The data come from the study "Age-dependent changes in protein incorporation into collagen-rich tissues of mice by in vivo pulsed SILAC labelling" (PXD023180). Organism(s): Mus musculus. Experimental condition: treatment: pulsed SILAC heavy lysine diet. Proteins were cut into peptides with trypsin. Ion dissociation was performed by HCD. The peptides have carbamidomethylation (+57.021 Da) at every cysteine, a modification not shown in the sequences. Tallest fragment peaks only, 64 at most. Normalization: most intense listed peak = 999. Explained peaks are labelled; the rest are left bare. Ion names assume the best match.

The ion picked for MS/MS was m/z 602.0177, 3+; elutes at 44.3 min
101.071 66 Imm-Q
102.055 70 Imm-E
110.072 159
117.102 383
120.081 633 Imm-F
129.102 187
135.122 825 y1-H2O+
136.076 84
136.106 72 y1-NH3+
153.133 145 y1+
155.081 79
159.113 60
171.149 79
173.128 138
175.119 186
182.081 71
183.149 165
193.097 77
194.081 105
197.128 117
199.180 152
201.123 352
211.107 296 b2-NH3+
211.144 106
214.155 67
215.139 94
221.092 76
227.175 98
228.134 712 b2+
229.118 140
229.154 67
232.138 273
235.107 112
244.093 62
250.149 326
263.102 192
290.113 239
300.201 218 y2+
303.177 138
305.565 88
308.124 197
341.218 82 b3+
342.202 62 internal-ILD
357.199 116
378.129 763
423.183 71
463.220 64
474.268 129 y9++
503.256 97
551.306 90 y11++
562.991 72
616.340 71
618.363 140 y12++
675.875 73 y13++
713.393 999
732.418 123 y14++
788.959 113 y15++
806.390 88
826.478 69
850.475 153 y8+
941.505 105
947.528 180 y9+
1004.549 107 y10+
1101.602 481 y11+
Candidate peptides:
  VQILDK(+6)PGPPGGPIEFK(+6): 99%
Molecular formula: C72[13C]12H134N20O23 | Monoisotopic mass: 1803.0333 Da | Bond coverage: 10 of 16 | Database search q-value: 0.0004 | Protein's organism: Mus musculus | Residues whose order the peaks leave open: V1-Q2, P10-E15